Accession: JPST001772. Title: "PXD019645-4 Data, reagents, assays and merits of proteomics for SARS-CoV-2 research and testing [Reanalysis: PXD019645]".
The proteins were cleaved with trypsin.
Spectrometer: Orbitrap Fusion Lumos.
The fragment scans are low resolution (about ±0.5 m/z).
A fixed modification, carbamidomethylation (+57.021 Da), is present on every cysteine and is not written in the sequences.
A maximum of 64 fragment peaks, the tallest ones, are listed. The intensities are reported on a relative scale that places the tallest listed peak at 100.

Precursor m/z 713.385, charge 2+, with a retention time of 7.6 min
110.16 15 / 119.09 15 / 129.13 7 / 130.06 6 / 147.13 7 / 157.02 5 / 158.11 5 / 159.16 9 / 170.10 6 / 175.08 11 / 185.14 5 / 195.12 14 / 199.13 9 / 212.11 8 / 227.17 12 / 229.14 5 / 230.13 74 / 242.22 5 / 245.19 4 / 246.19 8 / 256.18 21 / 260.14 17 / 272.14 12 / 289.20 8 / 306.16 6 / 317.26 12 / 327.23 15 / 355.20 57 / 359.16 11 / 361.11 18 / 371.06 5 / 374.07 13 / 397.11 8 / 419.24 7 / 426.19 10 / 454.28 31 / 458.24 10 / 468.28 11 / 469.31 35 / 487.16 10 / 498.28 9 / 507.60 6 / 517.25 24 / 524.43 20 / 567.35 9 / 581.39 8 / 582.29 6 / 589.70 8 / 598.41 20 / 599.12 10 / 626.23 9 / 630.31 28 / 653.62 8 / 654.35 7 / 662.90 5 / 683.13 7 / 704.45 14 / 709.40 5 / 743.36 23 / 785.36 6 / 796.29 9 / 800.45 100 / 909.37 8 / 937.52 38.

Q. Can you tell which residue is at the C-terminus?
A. Arginine (R).

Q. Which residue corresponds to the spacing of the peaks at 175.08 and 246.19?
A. The spacing comes out at 71.11. That corresponds to alanine (A), residue mass 71.04.

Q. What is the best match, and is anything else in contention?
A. {"TQMQHGLISIAAR": 0.99}

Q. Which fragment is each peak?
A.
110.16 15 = imm. H / 119.09 15 = ? / 129.13 7 = ? / 130.06 6 = ? / 147.13 7 = ? / 157.02 5 = y1-H2O / 158.11 5 = ? / 159.16 9 = ? / 170.10 6 = ? / 175.08 11 = y1 / 185.14 5 = ? / 195.12 14 = ? / 199.13 9 = ? / 212.11 8 = b2-H2O / 227.17 12 = ? / 229.14 5 = y2-NH3 / 230.13 74 = b2 / 242.22 5 = ? / 245.19 4 = ? / 246.19 8 = y2 / 256.18 21 = ? / 260.14 17 = ? / 272.14 12 = ? / 289.20 8 = ? / 306.16 6 = ? / 317.26 12 = y3 / 327.23 15 = ? / 355.20 57 = ? / 359.16 11 = ? / 361.11 18 = b3 / 371.06 5 = ? / 374.07 13 = ? / 397.11 8 = ? / 419.24 7 = ? / 426.19 10 = ? / 454.28 31 = ? / 458.24 10 = ? / 468.28 11 = ? / 469.31 35 = y9++ / 487.16 10 = ? / 498.28 9 = ? / 507.60 6 = ? / 517.25 24 = y5 / 524.43 20 = y10-H2O++ / 567.35 9 = ? / 581.39 8 = ? / 582.29 6 = ? / 589.70 8 = ? / 598.41 20 = ? / 599.12 10 = ? / 626.23 9 = b5 / 630.31 28 = y6 / 653.62 8 = ? / 654.35 7 = ? / 662.90 5 = y12++ / 683.13 7 = b6 / 704.45 14 = precursor-H2O++ / 709.40 5 = ? / 743.36 23 = y7 / 785.36 6 = ? / 796.29 9 = b7 / 800.45 100 = y8 / 909.37 8 = b8 / 937.52 38 = y9.

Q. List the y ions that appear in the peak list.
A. y1, y2, y3, y5, y6, y7, y8, y9 and y12.

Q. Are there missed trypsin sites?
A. The peptide contains none.